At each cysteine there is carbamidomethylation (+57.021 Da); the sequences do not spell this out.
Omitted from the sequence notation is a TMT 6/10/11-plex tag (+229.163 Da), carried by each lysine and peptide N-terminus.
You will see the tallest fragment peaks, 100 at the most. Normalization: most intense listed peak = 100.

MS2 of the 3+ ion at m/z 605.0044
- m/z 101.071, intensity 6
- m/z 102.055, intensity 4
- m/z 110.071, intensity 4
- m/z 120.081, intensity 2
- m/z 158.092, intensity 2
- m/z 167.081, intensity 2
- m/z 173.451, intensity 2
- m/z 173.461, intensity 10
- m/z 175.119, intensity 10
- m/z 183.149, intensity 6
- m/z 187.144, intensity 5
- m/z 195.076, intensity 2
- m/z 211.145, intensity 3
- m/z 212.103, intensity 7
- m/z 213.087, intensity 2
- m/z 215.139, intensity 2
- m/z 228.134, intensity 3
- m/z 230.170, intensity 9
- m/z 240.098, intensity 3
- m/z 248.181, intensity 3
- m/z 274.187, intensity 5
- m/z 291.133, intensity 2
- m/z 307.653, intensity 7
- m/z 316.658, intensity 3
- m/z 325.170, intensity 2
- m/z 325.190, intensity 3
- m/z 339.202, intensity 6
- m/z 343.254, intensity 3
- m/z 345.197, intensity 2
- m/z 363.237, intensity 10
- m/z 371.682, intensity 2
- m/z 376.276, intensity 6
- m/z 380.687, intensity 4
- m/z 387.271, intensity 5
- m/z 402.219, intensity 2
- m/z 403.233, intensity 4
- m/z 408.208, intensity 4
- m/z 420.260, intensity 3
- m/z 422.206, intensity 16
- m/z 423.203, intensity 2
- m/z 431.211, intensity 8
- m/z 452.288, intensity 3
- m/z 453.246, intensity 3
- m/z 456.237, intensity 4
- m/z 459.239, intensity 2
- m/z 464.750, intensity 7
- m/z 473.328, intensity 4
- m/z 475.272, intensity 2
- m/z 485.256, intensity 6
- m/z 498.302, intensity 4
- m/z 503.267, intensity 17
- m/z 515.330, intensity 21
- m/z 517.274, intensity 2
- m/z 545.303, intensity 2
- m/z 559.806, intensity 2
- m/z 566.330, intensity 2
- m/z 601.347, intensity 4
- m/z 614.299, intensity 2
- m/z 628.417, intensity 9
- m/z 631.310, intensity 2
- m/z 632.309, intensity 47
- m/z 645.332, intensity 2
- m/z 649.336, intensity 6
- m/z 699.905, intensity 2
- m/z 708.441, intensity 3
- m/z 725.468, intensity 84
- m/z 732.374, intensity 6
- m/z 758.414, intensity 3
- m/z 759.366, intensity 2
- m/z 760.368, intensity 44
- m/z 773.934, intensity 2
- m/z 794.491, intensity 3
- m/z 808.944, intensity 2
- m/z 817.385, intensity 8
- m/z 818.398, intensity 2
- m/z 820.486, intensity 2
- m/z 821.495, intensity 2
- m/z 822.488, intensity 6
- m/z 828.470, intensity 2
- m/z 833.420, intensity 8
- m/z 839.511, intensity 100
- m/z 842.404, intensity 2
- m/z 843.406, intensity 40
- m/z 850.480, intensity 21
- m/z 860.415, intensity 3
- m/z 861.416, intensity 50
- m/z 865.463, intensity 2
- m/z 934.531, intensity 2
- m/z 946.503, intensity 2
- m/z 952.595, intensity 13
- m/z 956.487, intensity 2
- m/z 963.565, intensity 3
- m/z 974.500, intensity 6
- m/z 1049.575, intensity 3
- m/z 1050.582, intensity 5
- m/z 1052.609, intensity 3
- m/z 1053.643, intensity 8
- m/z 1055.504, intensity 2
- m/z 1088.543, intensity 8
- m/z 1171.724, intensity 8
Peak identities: 839.511 is y7, 725.468 is y6, 861.416 is b6, 632.309 is b4, 760.368 is b5, 843.406 is b6-H2O, 515.330 is y4, 503.267 is b3, 952.595 is y8, 175.119 is y1, 363.237 is y6^2+, 230.170 is whole tag, 628.417 is y5, 1088.543 is b8, 833.420 is a6, 1053.643 is y9, 212.103 is int. NP, 485.256 is b3-H2O, 183.149 is int. PI-CO, 732.374 is a5, 974.500 is b7, 339.202 is int. PIQ, 822.488 is y7-NH3, 101.071 is immonium Q, 187.144 is int. TI-CO, 274.187 is y2, 387.271 is y3, 102.055 is immonium E, 498.302 is y4-NH3, 453.246 is int. NPIQ, 420.260 is y7^2+, 708.441 is y6-NH3, 325.190 is int. INP, 452.288 is int. PIQI, 211.145 is int. PI, 228.134 is int. IN, 956.487 is b7-H2O, 345.197 is b1, 475.272 is a3, 946.503 is a7, 215.139 is int. TI, 402.219 is b2, 158.092 is y1-NH3, 614.299 is b4-H2O
Likeliest peptide: DGTEQTINPIQIVR
Estimated confidence: 0.99
Elemental formula: C75[13C]4H134N21[15N]O26
Theoretical neutral mass: 1811.9944 Da
Precursor error: -1.7 ppm
Intensity explained: 73%
Bond coverage: 13 of 13
Protein match: Probable inactive serine protease 37 (PRSS37, A4D1T9)
Protein positions: 74-87
Taxon: Homo sapiens
Measured neutral mass: 1811.991 Da
Residues whose order the peaks leave open: none
Likely co-fragmented peptide: NLGSINTELQDVQR (3+), giving 517.274 is y4, 601.347 is b4, 645.332 is y5, 758.414 is y6

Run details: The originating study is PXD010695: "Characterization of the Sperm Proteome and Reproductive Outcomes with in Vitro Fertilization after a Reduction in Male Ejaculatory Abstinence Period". The biological source of the sample is Homo sapiens. Sample conditions: material: sperm from semen; clinical group: normal. Protein cleavage by trypsin. Fragmentation was carried out by HCD, with Orbitrap Fusion as the instrument.